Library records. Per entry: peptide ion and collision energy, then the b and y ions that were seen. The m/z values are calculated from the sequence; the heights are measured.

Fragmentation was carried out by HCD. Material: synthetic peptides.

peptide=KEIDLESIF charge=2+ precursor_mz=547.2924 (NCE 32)
166.086 100.0 [y1]
258.145 4.0 [b2]
279.170 10.0 [y2]
371.229 12.0 [b3]
408.211 3.0 [b7 2+]
486.256 16.0 [b4]
599.340 26.0 [b5]
728.383 29.0 [b6]
815.415 75.0 [b7]
928.499 23.0 [b8]

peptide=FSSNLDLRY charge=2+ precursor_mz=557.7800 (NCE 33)
182.081 7.0 [y1]
235.108 26.0 [b2]
338.182 11.0 [y2]
436.183 3.0 [b4]
451.266 100.0 [y3]
549.267 4.0 [b5]
566.293 56.0 [y4]
679.377 30.0 [y5]
793.420 32.0 [y6]
880.452 98.0 [y7]
933.479 2.0 [b8]
967.484 67.0 [y8]

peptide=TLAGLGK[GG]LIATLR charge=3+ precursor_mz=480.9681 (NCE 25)
175.119 4.0 [y1]
215.139 35.0 [b2]
286.176 6.0 [b3]
287.190 3.0 [y5 2+]
288.203 3.0 [y2]
343.198 2.0 [b4]
343.732 2.0 [y6 2+]
378.224 1.0 [b7 2+]
389.251 14.0 [y3]
434.766 2.0 [b8 2+]
456.282 3.0 [b5]
460.288 49.0 [y4]
464.801 3.0 [y7 2+]
493.311 13.0 [y8 2+]
549.853 6.0 [y9 2+]
573.372 31.0 [y5]
578.364 15.0 [y10 2+]
613.883 100.0 [y11 2+]
670.425 5.0 [y12 2+]
686.456 19.0 [y6]
755.441 4.0 [b7]
868.525 10.0 [b8]
928.594 2.0 [y7]
985.615 4.0 [y8]

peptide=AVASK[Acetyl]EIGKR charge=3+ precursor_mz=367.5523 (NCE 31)
171.113 31.0 [b2]
175.119 30.0 [y1]
237.163 1.0 [y4 2+]
242.150 1.0 [b3]
303.214 5.0 [y2]
329.182 7.0 [b4]
360.235 53.0 [y3]
386.737 40.0 [y6 2+]
430.253 62.0 [y7 2+]
465.772 46.0 [y8 2+]
473.319 65.0 [y4]
515.306 1.0 [y9 2+]
602.362 100.0 [y5]
772.468 32.0 [y6]
859.500 15.0 [y7]
930.537 2.0 [y8]